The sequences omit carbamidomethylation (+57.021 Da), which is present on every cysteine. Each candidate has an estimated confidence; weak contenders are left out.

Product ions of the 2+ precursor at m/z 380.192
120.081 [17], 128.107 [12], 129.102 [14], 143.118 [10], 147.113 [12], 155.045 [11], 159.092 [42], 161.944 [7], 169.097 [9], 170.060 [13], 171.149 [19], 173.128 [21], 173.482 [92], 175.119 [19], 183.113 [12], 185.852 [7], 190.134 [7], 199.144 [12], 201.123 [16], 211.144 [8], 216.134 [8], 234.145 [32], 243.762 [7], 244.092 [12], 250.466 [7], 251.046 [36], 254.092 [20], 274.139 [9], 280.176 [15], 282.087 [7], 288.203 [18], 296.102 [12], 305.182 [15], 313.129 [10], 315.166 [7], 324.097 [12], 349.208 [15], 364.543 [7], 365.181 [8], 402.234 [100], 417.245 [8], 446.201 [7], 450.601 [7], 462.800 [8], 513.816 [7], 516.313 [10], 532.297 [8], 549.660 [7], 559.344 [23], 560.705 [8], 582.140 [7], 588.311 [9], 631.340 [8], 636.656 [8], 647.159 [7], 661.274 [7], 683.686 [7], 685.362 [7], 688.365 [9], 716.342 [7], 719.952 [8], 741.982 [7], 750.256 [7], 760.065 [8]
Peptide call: NGWPASK (99%)
Modifications: none; Matched intensity: 27%; Cleavages seen: 5 of 6; Taxon: Chlamydomonas reinhardtii; Observed mass: 758.369 Da
Identified fragments:
120.081 [17] "none", 128.107 [12] "none", 129.102 [14] "y(1)-H2O", 143.118 [10] "none", 147.113 [12] "y(1)", 155.045 [11] "b(2)-NH3", 159.092 [42] "imm(W)", 161.944 [7] "none", 169.097 [9] "none", 170.060 [13] "none", 171.149 [19] "none", 173.128 [21] "none", 173.482 [92] "none", 175.119 [19] "none", 183.113 [12] "none", 185.852 [7] "none", 190.134 [7] "none", 199.144 [12] "none", 201.123 [16] "none", 211.144 [8] "none", 216.134 [8] "y(2)-H2O", 234.145 [32] "y(2)", 243.762 [7] "none", 244.092 [12] "none", 250.466 [7] "none", 251.046 [36] "none", 254.092 [20] "none", 274.139 [9] "none", 280.176 [15] "none", 282.087 [7] "none", 288.203 [18] "none", 296.102 [12] "none", 305.182 [15] "y(3)", 313.129 [10] "none", 315.166 [7] "none", 324.097 [12] "none", 349.208 [15] "none", 364.543 [7] "none", 365.181 [8] "none", 402.234 [100] "y(4)", 417.245 [8] "none", 446.201 [7] "none", 450.601 [7] "none", 462.800 [8] "none", 513.816 [7] "none", 516.313 [10] "none", 532.297 [8] "none", 549.660 [7] "none", 559.344 [23] "none", 560.705 [8] "none", 582.140 [7] "none", 588.311 [9] "y(5)", 631.340 [8] "none", 636.656 [8] "none", 647.159 [7] "none", 661.274 [7] "none", 683.686 [7] "none", 685.362 [7] "none", 688.365 [9] "none", 716.342 [7] "none", 719.952 [8] "none", 741.982 [7] "none", 750.256 [7] "none", 760.065 [8] "none"

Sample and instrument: organism=Chlamydomonas reinhardtii. Digestion was done with trypsin. Instrument and fragmentation method: Orbitrap Fusion, HCD.